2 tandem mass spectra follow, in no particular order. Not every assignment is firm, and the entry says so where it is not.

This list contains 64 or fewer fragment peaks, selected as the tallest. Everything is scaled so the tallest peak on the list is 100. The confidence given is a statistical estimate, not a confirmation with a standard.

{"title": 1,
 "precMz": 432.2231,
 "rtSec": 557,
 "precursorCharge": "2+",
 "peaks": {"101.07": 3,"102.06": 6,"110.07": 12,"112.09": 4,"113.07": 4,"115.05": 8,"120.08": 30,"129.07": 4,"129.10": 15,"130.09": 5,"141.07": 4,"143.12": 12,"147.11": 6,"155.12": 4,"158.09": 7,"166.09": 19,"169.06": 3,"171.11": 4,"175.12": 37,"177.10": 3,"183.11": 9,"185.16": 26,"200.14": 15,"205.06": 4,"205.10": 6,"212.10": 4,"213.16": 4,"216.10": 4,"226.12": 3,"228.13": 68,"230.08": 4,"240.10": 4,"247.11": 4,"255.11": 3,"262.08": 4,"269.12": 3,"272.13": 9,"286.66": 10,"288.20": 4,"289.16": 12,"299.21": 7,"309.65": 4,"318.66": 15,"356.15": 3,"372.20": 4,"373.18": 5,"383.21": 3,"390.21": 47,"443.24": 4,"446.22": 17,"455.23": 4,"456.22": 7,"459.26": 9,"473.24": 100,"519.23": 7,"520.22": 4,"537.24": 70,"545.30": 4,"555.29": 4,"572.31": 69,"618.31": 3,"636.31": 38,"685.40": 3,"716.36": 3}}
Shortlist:
- (cam)-GLVM(ox)NTR (tentative)
- (cam)-GLVNM(ox)TR (doubtful)
The peaks leave doubt about the order of one residue pair.
Measured neutral mass: 862.432 Da
Peak assignments for the first candidate:
ion	m/z
immonium R-NH3	112.09
b1	115.05
y1-NH3	158.09
y1	175.12
int(LV-CO)	185.16
a2	200.14
int(LV)	213.16
int(NT)	216.10
b2	228.13
int(VM(ox))	247.11
int(M(ox)N)	262.08
y4++	269.12
y5-CH4SO++	286.66
a3	299.21
y5-H2O++	309.65
y5++	318.66
y3-H2O	372.20
y3-NH3	373.18
y3	390.21
y4-CH4SO	473.24
y4-H2O	519.23
y4-NH3	520.22
y4	537.24
y5-CH4SO	572.31
y5	636.31
y6-CH4SO	685.40

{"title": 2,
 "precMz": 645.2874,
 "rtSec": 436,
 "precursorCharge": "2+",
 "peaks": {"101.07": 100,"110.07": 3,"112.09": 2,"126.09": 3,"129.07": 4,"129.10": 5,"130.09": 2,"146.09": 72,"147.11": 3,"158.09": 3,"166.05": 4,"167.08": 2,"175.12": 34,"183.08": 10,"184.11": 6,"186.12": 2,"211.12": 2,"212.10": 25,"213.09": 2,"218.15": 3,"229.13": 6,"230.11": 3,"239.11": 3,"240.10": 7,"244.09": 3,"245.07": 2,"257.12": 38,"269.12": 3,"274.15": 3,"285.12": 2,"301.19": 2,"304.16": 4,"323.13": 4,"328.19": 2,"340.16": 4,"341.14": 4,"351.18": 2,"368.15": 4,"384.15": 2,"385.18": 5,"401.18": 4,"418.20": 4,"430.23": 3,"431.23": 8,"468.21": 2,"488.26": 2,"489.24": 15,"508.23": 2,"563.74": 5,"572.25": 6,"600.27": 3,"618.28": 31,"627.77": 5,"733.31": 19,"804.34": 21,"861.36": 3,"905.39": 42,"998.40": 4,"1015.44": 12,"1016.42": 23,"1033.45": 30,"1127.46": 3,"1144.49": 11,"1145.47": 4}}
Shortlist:
- (cam)-AQQTADEANER (leaning)
Measured neutral mass: 1288.560 Da
Peak assignments:
ion	m/z
a1	101.07
immonium R-NH3	112.09
b1	129.07
y1-NH3	158.09
y1	175.12
int(QT-H2O)	212.10
a2	229.13
int(QT)	230.11
b2-H2O	239.11
b2-NH3	240.10
int(NE)	244.09
int(DE)	245.07
b2	257.12
y2	304.16
b3-NH3	368.15
b3	385.18
y3-NH3	401.18
y3	418.20
b4-H2O	468.21
y4	489.24
y9-H2O++	508.23
y10-H2O++	572.25
y5-H2O	600.27
y5	618.28
y6	733.31
y7	804.34
y8	905.39
y9-H2O	1015.44
y9-NH3	1016.42
y9	1033.45
y10-NH3	1144.49

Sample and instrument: Proteins were proteolysed with trypsin. Instrument: Q Exactive HF, HCD.